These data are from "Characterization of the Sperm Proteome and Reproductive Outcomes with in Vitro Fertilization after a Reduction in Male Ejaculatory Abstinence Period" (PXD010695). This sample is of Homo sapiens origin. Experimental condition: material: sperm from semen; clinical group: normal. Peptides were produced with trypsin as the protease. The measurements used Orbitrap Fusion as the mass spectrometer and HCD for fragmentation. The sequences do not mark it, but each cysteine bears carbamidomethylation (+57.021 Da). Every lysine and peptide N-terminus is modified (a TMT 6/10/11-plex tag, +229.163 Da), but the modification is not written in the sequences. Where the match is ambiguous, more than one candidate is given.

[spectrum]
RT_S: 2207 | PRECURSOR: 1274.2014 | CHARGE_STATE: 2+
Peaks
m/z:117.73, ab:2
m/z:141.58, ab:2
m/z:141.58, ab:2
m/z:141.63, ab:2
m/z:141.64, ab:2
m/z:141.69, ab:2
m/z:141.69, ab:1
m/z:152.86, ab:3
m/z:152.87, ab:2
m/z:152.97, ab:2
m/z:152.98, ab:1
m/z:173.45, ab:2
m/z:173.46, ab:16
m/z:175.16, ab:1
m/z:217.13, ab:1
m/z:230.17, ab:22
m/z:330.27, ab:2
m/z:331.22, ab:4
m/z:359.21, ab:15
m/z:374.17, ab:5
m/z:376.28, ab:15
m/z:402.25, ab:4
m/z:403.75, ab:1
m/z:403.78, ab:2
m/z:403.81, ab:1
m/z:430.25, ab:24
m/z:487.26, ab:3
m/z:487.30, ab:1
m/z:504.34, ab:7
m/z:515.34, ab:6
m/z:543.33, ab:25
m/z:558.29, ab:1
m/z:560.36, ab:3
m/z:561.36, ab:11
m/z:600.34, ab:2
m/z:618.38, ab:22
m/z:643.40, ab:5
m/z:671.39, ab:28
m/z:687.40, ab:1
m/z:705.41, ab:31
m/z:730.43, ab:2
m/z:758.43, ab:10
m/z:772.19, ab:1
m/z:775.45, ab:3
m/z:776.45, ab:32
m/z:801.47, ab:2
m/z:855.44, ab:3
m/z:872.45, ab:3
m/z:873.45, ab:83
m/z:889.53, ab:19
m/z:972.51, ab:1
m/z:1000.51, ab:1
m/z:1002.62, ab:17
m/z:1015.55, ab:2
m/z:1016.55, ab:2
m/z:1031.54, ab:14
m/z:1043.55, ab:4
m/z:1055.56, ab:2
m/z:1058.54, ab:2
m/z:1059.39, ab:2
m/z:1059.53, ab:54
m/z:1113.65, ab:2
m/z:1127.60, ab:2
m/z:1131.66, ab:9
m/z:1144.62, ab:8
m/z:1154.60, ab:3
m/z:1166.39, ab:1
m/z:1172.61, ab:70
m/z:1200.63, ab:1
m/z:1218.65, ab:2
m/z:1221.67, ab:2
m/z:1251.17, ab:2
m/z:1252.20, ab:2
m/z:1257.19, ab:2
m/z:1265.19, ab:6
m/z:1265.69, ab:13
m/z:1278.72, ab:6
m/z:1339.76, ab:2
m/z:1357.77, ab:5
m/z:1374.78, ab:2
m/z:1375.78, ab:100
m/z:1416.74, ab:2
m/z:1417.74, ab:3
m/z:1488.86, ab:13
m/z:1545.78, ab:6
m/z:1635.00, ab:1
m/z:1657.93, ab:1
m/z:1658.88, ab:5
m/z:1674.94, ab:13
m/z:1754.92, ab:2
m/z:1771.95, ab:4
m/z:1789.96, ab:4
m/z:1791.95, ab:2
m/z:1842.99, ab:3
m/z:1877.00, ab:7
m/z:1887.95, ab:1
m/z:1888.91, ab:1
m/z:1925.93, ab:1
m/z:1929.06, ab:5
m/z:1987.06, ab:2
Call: EALQSDWLPFELLASGGQK
Reliability: 0.99
Runners-up: n/a
Mods: only the fixed ones; Theoretical neutral mass: 2546.3786 Da; Mass error: +3.8 ppm; Intensity explained: 87%; Bonds covered: 18 of 18; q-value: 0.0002; Species: Homo sapiens; Order not fixed by the main ion series: none
Assignments:
cleaved tag 230.17
a1 331.22
b1 359.21
internal PFE 374.17
y1 376.28
a2 402.25
b2 430.25
internal LPFE 487.26
y2-NH3 487.30
y2 504.34
a3 515.34
b3 543.33
y3 561.36
internal PFELL 600.34
y4 618.38
a4 643.40
b4 671.39
y5-H2O 687.40
y5 705.41
a5 730.43
b5 758.43
y6 776.45
b6-H2O 855.44
b6 873.45
y7 889.53
y8 1002.62
a7 1031.54
b7 1059.53
y9-H2O 1113.65
y9 1131.66
a8 1144.62
b8-H2O 1154.60
b8 1172.61
parent-H2O++ 1265.19
parent-NH3++ 1265.69
y10 1278.72
y11-H2O 1357.77
y11 1375.78
b10 1416.74
y12 1488.86
b11 1545.78
y13-NH3 1657.93
b12 1658.88
y13 1674.94
b13-NH3 1754.92
b13 1771.95
y14 1789.96
b14 1842.99
y15 1877.00